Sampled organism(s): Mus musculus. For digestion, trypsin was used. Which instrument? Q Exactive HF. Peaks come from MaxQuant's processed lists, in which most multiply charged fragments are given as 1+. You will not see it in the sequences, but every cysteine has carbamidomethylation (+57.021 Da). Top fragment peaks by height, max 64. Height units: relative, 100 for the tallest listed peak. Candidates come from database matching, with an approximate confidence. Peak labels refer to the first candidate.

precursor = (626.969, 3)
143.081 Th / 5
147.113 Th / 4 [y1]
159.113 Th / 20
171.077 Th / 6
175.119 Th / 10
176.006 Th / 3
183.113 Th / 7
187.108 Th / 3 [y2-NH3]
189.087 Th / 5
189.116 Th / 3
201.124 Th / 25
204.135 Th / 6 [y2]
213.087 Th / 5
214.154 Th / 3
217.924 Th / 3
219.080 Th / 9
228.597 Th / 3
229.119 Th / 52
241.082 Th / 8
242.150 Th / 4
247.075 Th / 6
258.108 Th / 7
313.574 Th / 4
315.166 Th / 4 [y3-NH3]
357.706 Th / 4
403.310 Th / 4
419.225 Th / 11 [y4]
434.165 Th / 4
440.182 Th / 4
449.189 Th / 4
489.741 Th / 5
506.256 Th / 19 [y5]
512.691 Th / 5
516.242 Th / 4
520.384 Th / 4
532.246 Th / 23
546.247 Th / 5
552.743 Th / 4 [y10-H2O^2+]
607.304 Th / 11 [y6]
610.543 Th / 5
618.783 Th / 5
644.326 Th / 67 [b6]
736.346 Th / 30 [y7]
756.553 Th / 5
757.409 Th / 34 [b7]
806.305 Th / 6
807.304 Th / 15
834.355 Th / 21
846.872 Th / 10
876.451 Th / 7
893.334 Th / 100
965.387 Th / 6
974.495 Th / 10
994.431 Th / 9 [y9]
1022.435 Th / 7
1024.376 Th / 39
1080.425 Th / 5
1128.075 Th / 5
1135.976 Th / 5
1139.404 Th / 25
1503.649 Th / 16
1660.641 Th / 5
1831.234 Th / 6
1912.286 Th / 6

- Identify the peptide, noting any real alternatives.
  KDTVEAIQEEETSSQGK
ID confidence: 99%
Close rivals: none found

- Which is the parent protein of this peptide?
  Dedicator of cytokinesis protein 11 (Dock11, A2AF47), residues 283 to 299.